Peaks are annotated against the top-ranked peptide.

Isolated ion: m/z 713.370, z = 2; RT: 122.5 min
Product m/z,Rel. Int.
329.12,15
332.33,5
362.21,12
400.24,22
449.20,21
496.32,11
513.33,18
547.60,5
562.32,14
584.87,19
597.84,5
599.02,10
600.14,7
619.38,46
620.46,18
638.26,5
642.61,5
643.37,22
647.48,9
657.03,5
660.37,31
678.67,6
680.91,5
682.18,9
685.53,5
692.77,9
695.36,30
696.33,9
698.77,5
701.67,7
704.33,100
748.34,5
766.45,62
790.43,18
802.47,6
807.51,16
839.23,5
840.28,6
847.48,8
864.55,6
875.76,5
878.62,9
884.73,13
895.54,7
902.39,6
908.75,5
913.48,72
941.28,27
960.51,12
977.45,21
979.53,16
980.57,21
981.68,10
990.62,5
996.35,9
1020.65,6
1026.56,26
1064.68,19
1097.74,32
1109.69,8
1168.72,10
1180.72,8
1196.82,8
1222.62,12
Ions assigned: y4 = 362.21, y5 +S = 449.20, y6 +L = 562.32, y7 +G = 619.38, y8 +F = 766.45, y9 +F = 913.48, y10 +L = 1026.56, y11 +A = 1097.74, y12 +V = 1196.82, y12(2+) = 599.02, b3 +[+57.0215]-GDV = 329.12, b4 +A = 400.24, b5 +L = 513.33, b6 +F = 660.37, b7 +F = 807.51, b8 +G = 864.55, b9 +L = 977.45, b10 +S = 1064.68, b12 +GT = 1222.62, y8-H2O = 748.34, y9-H2O = 895.54, y13-H2O(2+) = 647.48, b5-NH3 = 496.32, b6-NH3 = 643.37, parent-H2O(2+) = 704.33, y7 M+1 = 620.46
Possible sequences:
1. [+57.0215]-GDVALFFGLSGTGK - moderate

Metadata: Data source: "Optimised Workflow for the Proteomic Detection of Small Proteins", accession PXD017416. Origin (species): Bacillus subtilis subsp. subtilis str. 168. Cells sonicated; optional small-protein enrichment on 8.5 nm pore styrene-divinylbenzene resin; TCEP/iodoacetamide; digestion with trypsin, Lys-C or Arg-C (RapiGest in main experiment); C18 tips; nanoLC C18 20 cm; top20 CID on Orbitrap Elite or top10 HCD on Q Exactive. Sample conditions: strain: 168 trp+; material: cells; extract: trypsin digest; method: LTQ Orbitrap Elite, CID. Enzyme: trypsin. Note that fragmentation was by CID. MS2 resolution: low (0.5 m/z tolerance).